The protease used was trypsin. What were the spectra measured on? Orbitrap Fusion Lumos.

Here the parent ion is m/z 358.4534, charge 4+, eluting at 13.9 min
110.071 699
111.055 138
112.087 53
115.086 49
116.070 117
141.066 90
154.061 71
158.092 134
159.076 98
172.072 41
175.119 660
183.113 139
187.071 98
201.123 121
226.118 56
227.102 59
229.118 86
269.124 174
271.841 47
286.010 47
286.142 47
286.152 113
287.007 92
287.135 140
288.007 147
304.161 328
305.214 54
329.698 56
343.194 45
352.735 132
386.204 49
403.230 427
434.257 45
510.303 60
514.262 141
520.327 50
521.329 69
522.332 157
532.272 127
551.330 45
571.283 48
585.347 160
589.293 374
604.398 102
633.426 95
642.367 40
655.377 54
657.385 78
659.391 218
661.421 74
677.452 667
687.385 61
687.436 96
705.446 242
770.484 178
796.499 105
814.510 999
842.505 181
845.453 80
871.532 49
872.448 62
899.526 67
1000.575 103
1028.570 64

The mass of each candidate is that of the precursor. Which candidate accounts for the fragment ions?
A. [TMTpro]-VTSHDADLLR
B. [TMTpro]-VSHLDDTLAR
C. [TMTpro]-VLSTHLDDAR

Pick C, [TMTpro]-VLSTHLDDAR.

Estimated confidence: 0.98
Fragment ions:
  814.510 a(5)
  110.071 imm(H)
  677.452 a(4)
  175.119 y(1)
  589.293 y(5)
  705.446 b(4)
  842.505 b(5)
  514.262 y(9)++
  158.092 y(1)-NH3
  604.398 b(3)
  687.436 b(4)-H2O
  305.214 cleaved tag
  112.087 imm(R-NH3)
  571.283 y(5)-H2O
  286.142 y(5)-H2O++